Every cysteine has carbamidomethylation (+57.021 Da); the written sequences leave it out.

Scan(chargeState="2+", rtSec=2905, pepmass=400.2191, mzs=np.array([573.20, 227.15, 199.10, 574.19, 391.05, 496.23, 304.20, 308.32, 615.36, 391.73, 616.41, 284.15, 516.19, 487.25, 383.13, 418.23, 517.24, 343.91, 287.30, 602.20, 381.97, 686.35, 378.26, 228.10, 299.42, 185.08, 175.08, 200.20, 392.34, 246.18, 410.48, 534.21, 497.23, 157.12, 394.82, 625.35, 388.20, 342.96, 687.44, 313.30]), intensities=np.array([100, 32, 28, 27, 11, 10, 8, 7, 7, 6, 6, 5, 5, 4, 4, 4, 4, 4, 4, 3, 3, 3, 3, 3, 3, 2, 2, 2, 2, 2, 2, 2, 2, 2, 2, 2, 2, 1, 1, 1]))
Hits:
1. LLGPDER (0.95)
Mods: none
Chemical formula: C34H58N10O12
Calculated monoisotopic mass: 798.4236 Da
Error: +0.1 ppm
Bond coverage: 5 of 6
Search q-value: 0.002
Neutral mass: 798.424 Da
Stretches of unproven order: P4-D5
What each peak is:
* 573.20 = y5
* 227.15 = b2
* 199.10 = a2
* 574.19 = y5 iso1
* 391.05 = parent-H2O++
* 496.23 = b5
* 304.20 = y2
* 284.15 = b3
* 516.19 = y4
* 686.35 = y6
* 175.08 = y1
* 497.23 = b5 iso1
* 157.12 = y1-H2O
* 687.44 = y6 iso1

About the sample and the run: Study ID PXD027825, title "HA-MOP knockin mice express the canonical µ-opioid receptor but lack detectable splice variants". Taxon: Mus musculus. Recorded for this sample: material: brain HA immunoprecipitate, HA-MOP gel band; genotype: HA-MOP knock-in (HA-tagged Oprm1); treatment: etonitazene; dose: 30 µg/kg i.p; time: 30 min; extract: anti-HA immunoprecipitation, in-gel tryptic digest. The digesting enzyme was trypsin. Fragmentation by CID; spectra measured on LTQ Orbitrap Velos. Expect fragment mass errors of up to 0.5 m/z.